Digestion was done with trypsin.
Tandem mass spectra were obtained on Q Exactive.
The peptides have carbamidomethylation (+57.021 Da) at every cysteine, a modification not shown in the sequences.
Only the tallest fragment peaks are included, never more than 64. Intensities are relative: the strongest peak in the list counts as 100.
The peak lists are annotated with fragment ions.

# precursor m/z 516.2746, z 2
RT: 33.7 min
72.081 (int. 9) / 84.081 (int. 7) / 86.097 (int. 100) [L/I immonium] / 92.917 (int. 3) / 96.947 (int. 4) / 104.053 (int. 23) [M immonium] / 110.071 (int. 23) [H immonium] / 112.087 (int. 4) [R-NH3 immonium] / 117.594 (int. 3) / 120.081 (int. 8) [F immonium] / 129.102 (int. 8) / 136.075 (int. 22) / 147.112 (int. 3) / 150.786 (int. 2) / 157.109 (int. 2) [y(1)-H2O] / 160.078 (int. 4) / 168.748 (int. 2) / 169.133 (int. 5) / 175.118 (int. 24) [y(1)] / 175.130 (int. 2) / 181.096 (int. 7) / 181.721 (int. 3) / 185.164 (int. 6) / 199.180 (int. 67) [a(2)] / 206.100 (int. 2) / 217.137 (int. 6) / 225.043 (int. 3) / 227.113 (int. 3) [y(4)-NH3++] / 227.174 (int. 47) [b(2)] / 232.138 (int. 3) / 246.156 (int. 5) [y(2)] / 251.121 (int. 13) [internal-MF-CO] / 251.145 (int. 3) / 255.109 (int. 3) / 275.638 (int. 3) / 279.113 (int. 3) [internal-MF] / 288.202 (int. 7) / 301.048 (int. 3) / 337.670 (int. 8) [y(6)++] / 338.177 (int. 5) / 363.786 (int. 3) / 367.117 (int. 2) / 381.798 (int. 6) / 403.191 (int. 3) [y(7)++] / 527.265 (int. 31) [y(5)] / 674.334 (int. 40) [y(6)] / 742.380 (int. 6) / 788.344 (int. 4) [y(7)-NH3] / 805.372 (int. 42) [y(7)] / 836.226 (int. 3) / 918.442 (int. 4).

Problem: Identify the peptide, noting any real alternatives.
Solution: LLMFGSHAR
Match confidence: 99%

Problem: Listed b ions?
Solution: b2.